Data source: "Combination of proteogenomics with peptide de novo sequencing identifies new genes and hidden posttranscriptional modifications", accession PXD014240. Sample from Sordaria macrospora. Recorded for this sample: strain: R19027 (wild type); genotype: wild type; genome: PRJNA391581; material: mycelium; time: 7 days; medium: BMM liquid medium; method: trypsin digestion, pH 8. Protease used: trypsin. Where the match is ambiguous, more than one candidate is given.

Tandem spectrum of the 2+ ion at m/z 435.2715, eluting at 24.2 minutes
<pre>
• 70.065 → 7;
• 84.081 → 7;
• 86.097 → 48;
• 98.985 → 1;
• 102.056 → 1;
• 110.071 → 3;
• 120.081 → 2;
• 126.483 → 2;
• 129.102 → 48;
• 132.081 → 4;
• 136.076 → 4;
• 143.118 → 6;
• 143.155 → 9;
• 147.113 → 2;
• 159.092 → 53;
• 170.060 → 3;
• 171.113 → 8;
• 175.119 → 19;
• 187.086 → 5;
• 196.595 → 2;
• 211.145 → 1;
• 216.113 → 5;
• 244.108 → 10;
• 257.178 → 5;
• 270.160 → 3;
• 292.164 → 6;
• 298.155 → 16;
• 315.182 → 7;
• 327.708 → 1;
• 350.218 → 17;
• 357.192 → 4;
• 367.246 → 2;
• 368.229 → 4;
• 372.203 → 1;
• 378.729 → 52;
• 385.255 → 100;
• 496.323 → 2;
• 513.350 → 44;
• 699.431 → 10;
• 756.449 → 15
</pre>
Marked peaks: y1 +R = 175.119, y3 +PL = 385.255, y4 +K = 513.350, y4++ = 257.178, y5 +W = 699.431, y5++ = 350.218, y6 +G = 756.449, y6++ = 378.729, b2 +LG = 171.113, b3 +W = 357.192, y3-H2O = 367.246, y3-NH3 = 368.229, y4-NH3 = 496.323, a2 = 143.118, int PL = 211.145, int GW-CO = 216.113, int GW = 244.108, int WK = 315.182, int GWK = 372.203, imm. P = 70.065, imm. K-NH3 = 84.081, imm. L/I = 86.097, imm. W = 159.092
Assignment: LGWKPLR
Estimated confidence: confident
Mods: none
Calculated monoisotopic mass: 868.5283 Da
Precursor mass error: +0.2 ppm
Share of listed intensity explained: 79%
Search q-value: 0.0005
From protein: Uncharacterized protein (SMACR_02840, A0A8S8ZV32)
Protein's organism: Sordaria macrospora
Neutral mass: 868.528 Da
Residues whose order the peaks leave open: P5-L6